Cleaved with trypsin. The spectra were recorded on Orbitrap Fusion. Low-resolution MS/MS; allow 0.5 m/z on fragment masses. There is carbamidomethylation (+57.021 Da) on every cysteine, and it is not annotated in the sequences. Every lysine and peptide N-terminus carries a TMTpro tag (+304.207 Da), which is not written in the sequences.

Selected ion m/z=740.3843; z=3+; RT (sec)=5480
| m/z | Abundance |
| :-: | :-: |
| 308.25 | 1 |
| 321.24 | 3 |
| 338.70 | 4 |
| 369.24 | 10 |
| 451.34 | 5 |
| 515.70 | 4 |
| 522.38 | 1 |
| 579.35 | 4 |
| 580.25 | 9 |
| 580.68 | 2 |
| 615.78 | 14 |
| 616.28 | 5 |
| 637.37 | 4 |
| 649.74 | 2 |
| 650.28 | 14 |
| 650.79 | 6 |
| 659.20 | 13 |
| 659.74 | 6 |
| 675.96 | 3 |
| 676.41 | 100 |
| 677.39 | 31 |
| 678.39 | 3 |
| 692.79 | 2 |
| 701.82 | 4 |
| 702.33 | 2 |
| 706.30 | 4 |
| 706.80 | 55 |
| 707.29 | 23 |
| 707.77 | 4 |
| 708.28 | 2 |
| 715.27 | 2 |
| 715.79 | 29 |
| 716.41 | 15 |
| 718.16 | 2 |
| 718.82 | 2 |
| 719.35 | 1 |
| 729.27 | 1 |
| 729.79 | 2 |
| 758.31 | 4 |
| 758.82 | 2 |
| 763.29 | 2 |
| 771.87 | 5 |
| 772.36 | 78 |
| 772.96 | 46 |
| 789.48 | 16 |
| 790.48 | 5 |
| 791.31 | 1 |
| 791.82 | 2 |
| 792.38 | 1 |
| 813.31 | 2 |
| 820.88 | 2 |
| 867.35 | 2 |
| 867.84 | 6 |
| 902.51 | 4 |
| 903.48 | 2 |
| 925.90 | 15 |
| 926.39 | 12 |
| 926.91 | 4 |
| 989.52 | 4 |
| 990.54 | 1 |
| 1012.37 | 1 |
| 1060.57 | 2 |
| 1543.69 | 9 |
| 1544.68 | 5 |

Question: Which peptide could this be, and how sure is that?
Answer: DHGDWDEASLLPPLPPR
Estimated confidence: 0.99

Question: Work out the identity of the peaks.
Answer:
338.70  y6 2+
369.24  y3
515.70  b6 2+
579.35  y5
580.25  b7 2+
615.78  b8 2+
650.28  b9-H2O 2+
659.20  b9 2+
676.41  y6
677.39  y6 iso1
706.80  b10-H2O 2+
715.79  b10 2+
763.29  b11-H2O 2+
772.36  b11 2+
789.48  y7
790.48  y7 iso1
820.88  b12 2+
902.51  y8
903.48  y8 iso1
925.90  b14 2+
989.52  y9
990.54  y9 iso1
1543.69  b11
1544.68  b11 iso1

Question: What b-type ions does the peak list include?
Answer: b6, b7, b8, b9, b10, b11, b12 and b14.

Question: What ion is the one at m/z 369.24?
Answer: At m/z 369.24 the ion is y3, which denotes the last 3 residues (PPR), charge 1+.

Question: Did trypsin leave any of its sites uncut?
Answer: None present.